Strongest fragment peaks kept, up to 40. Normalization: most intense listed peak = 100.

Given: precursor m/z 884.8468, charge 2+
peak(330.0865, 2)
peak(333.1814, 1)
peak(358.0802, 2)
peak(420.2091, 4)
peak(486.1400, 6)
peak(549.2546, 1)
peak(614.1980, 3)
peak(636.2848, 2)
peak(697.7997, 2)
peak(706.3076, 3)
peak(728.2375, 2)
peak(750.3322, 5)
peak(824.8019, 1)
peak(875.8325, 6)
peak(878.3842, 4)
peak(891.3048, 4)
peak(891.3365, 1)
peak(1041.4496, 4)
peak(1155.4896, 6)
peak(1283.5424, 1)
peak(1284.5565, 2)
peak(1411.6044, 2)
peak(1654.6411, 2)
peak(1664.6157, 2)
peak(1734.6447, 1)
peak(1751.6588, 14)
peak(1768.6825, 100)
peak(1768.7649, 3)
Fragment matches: [(333.1814, "y3"), (420.2091, "y4"), (549.2546, "y5"), (636.2848, "y6"), (750.3322, "y7"), (878.3842, "y8"), (1041.4496, "y9"), (1155.4896, "y10"), (1283.5424, "y11"), (1411.6044, "y12"), (706.3076, "y12(2+)"), (1654.6411, "y13"), (358.0802, "b2"), (486.1400, "b3"), (614.1980, "b4"), (728.2375, "b5"), (891.3048, "b6"), (697.7997, "y12-NH3(2+)"), (330.0865, "a2"), (875.8325, "prec-H2O(2+)"), (1768.6825, "prec"), (1284.5565, "y11 13C")]
Match: NY(+79.97)QQNYQNSESGEK
Probability correct: 0.99
Calculated mass: 1767.6737 Da
Share of listed intensity explained: 88%
From protein: Y-box-binding protein 1 (YBX1, P67809)
Location: 157-170
Protein's organism: Homo sapiens
Neutral mass: 1767.679 Da
Order not fixed by the main ion series: G12-K14

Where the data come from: The sample originates from Homo sapiens. Sample details: strain: HEK293T; material: cell lysate; extract: TiO2 phosphopeptide enrichment. For digestion, trypsin was used.